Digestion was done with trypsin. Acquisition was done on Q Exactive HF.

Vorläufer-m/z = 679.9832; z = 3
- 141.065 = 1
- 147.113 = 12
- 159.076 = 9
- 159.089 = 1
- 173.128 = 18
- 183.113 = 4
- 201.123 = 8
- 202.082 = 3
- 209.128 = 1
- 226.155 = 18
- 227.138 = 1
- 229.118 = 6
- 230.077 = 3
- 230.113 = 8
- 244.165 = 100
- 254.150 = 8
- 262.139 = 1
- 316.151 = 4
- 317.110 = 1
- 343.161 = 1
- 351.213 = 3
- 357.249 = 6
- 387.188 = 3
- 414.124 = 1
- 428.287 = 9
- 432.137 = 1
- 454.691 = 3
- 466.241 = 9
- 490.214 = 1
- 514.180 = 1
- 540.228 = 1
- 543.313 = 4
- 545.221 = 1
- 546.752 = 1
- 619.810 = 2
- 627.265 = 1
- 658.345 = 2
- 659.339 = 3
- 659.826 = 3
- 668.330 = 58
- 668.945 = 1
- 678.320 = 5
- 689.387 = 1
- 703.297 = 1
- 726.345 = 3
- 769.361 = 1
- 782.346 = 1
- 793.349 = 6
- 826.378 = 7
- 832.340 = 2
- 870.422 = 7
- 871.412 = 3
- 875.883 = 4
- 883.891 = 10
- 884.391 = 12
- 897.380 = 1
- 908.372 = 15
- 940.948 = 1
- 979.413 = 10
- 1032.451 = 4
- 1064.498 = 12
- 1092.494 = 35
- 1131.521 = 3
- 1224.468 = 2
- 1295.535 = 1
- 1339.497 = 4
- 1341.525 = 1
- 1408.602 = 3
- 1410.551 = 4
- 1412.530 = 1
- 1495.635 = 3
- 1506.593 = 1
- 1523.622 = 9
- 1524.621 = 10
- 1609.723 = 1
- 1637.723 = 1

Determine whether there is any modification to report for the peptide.
No, none to report.

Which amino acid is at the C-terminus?
K, lysine.

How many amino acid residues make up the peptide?
19 residues.

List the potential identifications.
ASIDNSDPPRDPDDDALPK
Conf.: 0.99
Not ruled out: none in contention

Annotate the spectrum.
b2-H2O 141.065, y1 147.113, b2 159.076, SI-CO internal 173.128, SI-H2O internal 183.113, SI internal 201.123, NS internal 202.082, y2-H2O 226.155, y2-NH3 227.138, ID internal 229.118, DN internal 230.077, y2 244.165, b3-H2O 254.150, SID internal 316.151, DNS internal 317.110, IDN internal 343.161, PPR internal 351.213, y3 357.249, b4 387.188, y4 428.287, DNSD internal 432.137, DPPR internal 466.241, PDDDA internal 514.180, y5 543.313, y11^2 619.810, PDDDAL internal 627.265, y6 658.345, y12-NH3^2 659.826, y12^2 668.330, PPRDPD internal 678.320, b7 703.297, y14^2 769.361, y15^2 826.378, b16-H2O^2 832.340, y8 870.422, y16^2 883.891, y16^2+i 884.391, b14 1495.635

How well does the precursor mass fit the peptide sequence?
Error in ppm: -0.5 (calculated m/z 679.9835).

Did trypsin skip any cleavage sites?
1 (after R10).